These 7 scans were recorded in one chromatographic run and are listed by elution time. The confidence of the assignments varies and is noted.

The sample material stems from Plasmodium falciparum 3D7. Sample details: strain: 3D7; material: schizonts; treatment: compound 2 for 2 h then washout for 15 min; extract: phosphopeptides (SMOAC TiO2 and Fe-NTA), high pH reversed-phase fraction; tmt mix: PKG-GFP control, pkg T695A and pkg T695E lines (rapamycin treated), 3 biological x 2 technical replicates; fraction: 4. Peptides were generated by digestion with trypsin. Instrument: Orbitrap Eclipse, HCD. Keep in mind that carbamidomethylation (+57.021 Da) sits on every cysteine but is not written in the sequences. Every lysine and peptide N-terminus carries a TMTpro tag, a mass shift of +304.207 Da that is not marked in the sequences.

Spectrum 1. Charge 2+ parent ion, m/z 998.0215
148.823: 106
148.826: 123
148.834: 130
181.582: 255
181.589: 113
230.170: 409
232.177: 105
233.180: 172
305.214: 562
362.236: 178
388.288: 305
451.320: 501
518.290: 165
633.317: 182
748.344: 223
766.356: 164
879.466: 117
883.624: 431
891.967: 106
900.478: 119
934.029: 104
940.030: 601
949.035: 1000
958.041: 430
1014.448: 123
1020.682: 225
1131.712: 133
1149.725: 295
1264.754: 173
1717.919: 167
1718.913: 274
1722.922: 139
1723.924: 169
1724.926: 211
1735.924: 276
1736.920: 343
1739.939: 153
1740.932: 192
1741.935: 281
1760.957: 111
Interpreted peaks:
* 451.320 = y1
* 883.624 = y2
* 1020.682 = y3
* 1149.725 = y4
* 1264.754 = y5
* 362.236 = b1
* 1131.712 = y4-18
* 518.290 = b3-98
* 633.317 = b4-98
* 748.344 = b5-98
* 1014.448 = b7-98
* 949.035 = parent-98(2+)
* 305.214 = tag ion
Best candidate: GSS[Phospho]DDEHKK, probability 0.70; else GS[Phospho]SDDEHKK, probability 0.25
The fragments leave the site open.

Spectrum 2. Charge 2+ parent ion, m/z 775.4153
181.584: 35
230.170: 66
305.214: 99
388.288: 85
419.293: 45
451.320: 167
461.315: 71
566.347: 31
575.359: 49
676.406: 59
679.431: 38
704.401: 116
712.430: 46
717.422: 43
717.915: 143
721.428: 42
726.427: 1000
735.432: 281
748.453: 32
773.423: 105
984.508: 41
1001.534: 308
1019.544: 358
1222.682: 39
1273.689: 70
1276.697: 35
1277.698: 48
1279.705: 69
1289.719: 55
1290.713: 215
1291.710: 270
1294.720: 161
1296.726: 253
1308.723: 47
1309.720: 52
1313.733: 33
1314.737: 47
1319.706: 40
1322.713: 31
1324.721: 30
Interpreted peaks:
* 451.320 = y1
* 566.347 = y2
* 679.431 = y3
* 461.315 = b1
* 575.359 = b2
* 704.401 = b3
* 748.453 = y4-98
* 773.423 = b4-98
* 1001.534 = b6-98
* 676.406 = a3
* 726.427 = parent-98(2+)
* 305.214 = tag ion
Best candidate: RNES[Phospho]LDK, probability 0.99

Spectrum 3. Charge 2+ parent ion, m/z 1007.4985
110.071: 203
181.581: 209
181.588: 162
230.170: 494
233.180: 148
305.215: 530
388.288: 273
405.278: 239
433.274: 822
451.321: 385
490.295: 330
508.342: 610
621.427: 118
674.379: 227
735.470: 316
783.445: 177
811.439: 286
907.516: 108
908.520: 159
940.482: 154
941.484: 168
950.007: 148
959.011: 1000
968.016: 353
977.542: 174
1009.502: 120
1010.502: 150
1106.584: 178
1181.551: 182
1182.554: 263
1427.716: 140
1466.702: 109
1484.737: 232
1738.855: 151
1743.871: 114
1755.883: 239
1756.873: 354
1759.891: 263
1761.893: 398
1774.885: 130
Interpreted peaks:
* 451.321 = y1
* 508.342 = y2
* 621.427 = y3
* 735.470 = y4
* 907.516 = y6
* 433.274 = b1
* 490.295 = b2
* 674.379 = b4
* 811.439 = b5
* 940.482 = b6
* 1009.502 = b7-98
* 1181.551 = b9-98
* 405.278 = a1
* 783.445 = a5
* 110.071 = imm. H
* 305.215 = tag ion
* 941.484 = b6 M+1
* 1010.502 = b7-98 M+1
* 1182.554 = b9-98 M+1
Best candidate: QGPSHES[Phospho]GDNLGK, probability 0.99

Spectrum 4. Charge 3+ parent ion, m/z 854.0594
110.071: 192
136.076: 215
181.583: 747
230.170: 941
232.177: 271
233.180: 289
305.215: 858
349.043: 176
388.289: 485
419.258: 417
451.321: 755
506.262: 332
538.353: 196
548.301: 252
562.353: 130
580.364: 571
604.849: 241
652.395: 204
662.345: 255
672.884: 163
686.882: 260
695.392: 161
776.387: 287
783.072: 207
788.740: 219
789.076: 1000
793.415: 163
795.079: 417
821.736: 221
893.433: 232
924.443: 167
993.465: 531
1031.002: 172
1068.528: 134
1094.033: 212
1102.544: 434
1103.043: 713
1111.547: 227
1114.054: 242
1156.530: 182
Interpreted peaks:
* 451.321 = y1
* 580.364 = y2
* 695.392 = y3
* 419.258 = b1
* 548.301 = b2
* 662.345 = b3
* 776.387 = b4
* 604.849 = b5(2+)
* 562.353 = y2-18
* 924.443 = y5-98
* 136.076 = imm. Y
* 305.215 = tag ion
Best candidate: NENNKYS[Phospho]S[Phospho]CDEK, probability 0.75; else NENNKY[Phospho]SS[Phospho]CDEK, probability 0.15; else NENNKY[Phospho]S[Phospho]SCDEK, probability 0.10
The fragments leave the site open.

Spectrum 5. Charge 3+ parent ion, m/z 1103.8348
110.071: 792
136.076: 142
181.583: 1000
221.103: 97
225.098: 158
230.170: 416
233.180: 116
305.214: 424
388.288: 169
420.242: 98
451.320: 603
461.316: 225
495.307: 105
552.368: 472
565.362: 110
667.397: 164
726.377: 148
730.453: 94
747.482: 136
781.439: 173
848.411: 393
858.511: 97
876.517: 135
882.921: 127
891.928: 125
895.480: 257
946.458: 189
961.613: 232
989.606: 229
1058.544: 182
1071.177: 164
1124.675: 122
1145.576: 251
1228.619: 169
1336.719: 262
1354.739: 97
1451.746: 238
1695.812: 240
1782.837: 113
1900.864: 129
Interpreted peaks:
* 451.320 = y1
* 552.368 = y2
* 667.397 = y3
* 781.439 = y4
* 895.480 = y5
* 1058.544 = y6
* 1145.576 = y7
* 461.316 = b1
* 876.517 = b5
* 989.606 = b6
* 495.307 = b6(2+)
* 1228.619 = y8-64
* 858.511 = b5-18
* 1336.719 = b9-98
* 1451.746 = b10-98
* 726.377 = b10-98(2+)
* 1695.812 = b12-98
* 848.411 = b12-98(2+)
* 1782.837 = b13-98
* 891.928 = b13-98(2+)
* 961.613 = a6
* 1071.177 = parent-98(3+)
* 225.098 = int(SH)
* 110.071 = imm. H
* 136.076 = imm. Y
* 305.214 = tag ion
Best candidate: RQSVTIYS[Phospho]DDEDSHM[Oxidation]SYNNDTK, probability 0.99

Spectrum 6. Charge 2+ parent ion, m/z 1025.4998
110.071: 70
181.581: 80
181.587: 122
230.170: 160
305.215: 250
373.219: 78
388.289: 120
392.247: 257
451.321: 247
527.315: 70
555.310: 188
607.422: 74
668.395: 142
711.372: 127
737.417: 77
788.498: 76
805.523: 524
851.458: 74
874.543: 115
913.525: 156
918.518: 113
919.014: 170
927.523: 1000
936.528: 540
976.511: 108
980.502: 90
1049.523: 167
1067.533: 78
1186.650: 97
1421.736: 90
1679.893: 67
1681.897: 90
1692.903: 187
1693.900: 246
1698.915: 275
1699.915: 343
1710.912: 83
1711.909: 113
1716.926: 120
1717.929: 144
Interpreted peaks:
* 451.321 = y1
* 607.422 = y2
* 805.523 = y4
* 392.247 = b1
* 555.310 = b2
* 668.395 = b3
* 788.498 = y4-17
* 874.543 = y5-98
* 737.417 = b4-98
* 851.458 = b5-98
* 980.502 = b6-98
* 527.315 = a2
* 976.511 = parent-98(2+)
* 305.215 = tag ion
Best candidate: SYLS[Phospho]NES[Phospho]PTRK, probability 0.99

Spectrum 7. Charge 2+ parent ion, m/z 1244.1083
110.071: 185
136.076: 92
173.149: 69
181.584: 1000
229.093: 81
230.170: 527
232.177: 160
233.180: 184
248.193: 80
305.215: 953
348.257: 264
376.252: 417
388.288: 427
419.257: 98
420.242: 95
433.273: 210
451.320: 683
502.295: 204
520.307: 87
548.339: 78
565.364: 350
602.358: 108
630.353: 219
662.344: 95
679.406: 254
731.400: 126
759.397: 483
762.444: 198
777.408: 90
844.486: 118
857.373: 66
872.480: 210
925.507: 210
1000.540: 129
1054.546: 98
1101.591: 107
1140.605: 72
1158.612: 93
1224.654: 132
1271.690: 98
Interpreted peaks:
* 451.320 = y1
* 565.364 = y2
* 679.406 = y3
* 376.252 = b1
* 433.273 = b2
* 857.373 = b5
* 548.339 = y2-17
* 762.444 = y4-64
* 925.507 = y5-64
* 1054.546 = y6-64
* 1224.654 = y8-64
* 502.295 = b3-98
* 630.353 = b4-98
* 872.480 = b6-98
* 1000.540 = b7-98
* 1101.591 = b8-98
* 1158.612 = b9-98
* 1271.690 = b10-98
* 348.257 = a1
* 229.093 = int(NN)
* 136.076 = imm. Y
* 305.215 = tag ion
Best candidate: AGS[Phospho]QEIQTGIEYM[Oxidation]NNK, probability 0.98